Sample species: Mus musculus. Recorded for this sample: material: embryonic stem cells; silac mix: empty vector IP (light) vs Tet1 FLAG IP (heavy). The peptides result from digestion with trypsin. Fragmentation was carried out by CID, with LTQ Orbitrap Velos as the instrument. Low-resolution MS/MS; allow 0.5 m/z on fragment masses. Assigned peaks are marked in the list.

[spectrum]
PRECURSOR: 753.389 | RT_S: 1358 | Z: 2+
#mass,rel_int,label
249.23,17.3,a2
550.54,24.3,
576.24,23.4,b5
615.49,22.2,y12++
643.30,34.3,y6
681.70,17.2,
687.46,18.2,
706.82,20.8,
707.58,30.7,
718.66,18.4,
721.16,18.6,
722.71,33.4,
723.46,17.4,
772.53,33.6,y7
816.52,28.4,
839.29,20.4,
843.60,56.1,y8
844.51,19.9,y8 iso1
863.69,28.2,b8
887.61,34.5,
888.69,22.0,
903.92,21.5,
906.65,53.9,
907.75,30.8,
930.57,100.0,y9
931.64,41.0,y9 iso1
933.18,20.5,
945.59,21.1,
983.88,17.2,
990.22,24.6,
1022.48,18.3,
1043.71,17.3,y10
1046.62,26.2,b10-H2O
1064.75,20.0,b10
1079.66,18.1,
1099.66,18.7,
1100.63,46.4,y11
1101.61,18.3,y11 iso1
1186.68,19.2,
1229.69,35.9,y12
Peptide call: YIEGLSAESNSISK(+8.01) (prob. 99%)
Modifications: a heavy SILAC label on K14
Elemental formula: C58[13C]6H104N14[15N]2O25
Calculated mass: 1504.7501 Da
Explained intensity: 49%
Cleavages seen: 8 of 13
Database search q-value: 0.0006
Protein match: Protein polybromo-1 (Pbrm1, Q8BSQ9)
Precursor neutral mass: 1504.763 Da